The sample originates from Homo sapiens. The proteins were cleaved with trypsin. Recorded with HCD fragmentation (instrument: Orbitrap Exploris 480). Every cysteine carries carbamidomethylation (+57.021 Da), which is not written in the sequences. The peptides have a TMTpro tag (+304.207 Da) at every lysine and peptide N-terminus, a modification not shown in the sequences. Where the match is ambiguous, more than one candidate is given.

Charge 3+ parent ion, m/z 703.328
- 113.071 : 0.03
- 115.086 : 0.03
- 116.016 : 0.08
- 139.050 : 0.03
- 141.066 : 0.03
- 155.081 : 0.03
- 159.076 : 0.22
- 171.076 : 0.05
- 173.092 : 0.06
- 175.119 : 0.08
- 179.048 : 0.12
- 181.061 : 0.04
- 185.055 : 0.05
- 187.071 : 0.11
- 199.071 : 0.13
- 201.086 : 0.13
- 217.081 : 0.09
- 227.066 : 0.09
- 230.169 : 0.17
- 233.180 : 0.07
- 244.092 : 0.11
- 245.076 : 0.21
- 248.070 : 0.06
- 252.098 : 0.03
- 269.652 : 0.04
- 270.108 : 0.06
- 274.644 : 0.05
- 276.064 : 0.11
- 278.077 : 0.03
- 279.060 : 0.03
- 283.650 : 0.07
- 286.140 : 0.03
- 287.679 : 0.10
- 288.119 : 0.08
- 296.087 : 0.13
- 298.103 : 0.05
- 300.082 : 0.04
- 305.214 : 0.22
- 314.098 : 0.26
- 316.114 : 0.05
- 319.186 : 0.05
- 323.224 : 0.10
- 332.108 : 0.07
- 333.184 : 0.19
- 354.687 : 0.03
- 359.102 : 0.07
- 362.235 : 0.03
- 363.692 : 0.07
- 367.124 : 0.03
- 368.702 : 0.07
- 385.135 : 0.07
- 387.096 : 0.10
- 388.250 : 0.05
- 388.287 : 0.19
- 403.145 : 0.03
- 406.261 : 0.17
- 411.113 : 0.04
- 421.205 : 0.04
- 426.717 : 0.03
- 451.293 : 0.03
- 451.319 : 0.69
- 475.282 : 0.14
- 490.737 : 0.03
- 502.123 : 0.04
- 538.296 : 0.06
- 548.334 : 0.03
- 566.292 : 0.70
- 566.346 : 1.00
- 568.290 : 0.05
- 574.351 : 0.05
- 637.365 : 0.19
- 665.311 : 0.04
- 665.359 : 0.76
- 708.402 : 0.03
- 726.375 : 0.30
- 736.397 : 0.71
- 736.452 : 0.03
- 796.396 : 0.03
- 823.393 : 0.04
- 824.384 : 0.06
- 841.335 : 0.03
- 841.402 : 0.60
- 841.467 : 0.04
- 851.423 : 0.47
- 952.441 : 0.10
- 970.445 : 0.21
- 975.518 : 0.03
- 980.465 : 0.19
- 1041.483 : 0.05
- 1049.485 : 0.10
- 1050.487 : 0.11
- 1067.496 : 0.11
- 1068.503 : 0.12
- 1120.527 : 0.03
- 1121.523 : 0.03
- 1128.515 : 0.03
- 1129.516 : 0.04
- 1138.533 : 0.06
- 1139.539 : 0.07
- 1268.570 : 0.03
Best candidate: TCVADESAEN[Deamidated]CDK (confidence 0.99)
PTMs: deamidation on N10; Chemical formula: C72[13C]14H140N18[15N]4O34S2; Source protein: Albumin (ALB, P02768); Residues: 76-88; Taxon: Homo sapiens
Annotation:
y1+	451.319
y2+	566.346
y3+	726.375
y3++	363.692
y4+	841.402
y4++	421.205
y5+	970.445
y6+	1041.483
y7+	1128.515
b1+	406.261
b2+	566.292
b3+	665.359
b4+	736.397
b5+	851.423
b6+	980.465
b7+	1067.496
b8+	1138.533
y2-H2O+	548.334
y3-H2O++	354.687
y4-H2O+	823.393
y5-H2O+	952.441
b7-H2O+	1049.485
b8-H2O+	1120.527
a2+	538.296
a3+	637.365
a4+	708.402
internal SA-H2O	141.066
internal SA	159.076
internal AE-CO	173.092
internal AD	187.071
internal ES-H2O	199.071
internal AE	201.086
internal ES	217.081
internal DE-H2O	227.066
internal DE	245.076
internal N[Deamidated]C-CO	248.070
internal ESA-H2O	270.108
internal N[Deamidated]C	276.064
internal VAD	286.140
internal ESA	288.119
internal ADE-H2O	298.103
internal DES-H2O	314.098
internal ADE	316.114
internal DES	332.108
internal ADES	403.145
cleaved tag	305.214
b7-H2O+ iso1	1050.487
b7+ iso1	1068.503
b8-H2O+ iso1	1121.523
y7+ iso1	1129.516
b8+ iso1	1139.539